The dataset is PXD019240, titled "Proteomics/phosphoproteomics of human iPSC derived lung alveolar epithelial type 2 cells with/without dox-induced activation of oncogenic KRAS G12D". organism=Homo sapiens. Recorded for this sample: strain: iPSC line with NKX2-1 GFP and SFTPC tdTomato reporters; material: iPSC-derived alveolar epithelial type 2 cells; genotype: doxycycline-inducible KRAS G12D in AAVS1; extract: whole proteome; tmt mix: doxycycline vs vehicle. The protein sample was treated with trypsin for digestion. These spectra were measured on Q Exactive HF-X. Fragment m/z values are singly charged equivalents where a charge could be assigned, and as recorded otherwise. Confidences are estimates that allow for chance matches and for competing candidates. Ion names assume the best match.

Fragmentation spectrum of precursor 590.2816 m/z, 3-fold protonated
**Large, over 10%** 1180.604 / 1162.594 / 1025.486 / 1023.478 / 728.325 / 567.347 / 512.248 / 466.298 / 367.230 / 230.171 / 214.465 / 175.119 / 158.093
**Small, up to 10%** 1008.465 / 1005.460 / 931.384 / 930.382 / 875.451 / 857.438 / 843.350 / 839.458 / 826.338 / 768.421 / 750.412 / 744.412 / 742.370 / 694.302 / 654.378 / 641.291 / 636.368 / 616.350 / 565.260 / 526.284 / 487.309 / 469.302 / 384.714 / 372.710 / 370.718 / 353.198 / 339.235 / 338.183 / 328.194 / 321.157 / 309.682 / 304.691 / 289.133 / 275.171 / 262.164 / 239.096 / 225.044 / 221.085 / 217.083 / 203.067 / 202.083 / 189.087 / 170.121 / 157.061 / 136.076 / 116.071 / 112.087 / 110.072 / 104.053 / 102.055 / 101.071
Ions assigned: 175.12 [y1]; 338.18 [y2]; 512.25 [y4]; 641.29 [y5]; 728.33 [y6]; 843.35 [y7]; 930.38 [y8]; 367.23 [b1]; 466.30 [b2]; 567.35 [b3]; 654.38 [b4]; 768.42 [b5]; 384.71 [b5^2]; 839.46 [b6]; 158.09 [y1-NH3]; 321.16 [y2-NH3]; 275.17 [b3-H2O^2]; 636.37 [b4-H2O]; 750.41 [b5-H2O]; 339.24 [a1]; 102.06 [Imm-E]; 110.07 [Imm-H]; 112.09 [Imm-R-NH3]; 136.08 [Imm-Y]; 230.17 [cleaved tag]
Sequences that fit:
1) [+229.1629]-HVTSNASDSESSYR [99%]
PTMs: a TMT 6/10/11-plex tag on the N-terminus
Error: +0.2 ppm
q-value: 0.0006
Protein: Disks large homolog 1 (DLG1, Q12959)
Order taken from the database: none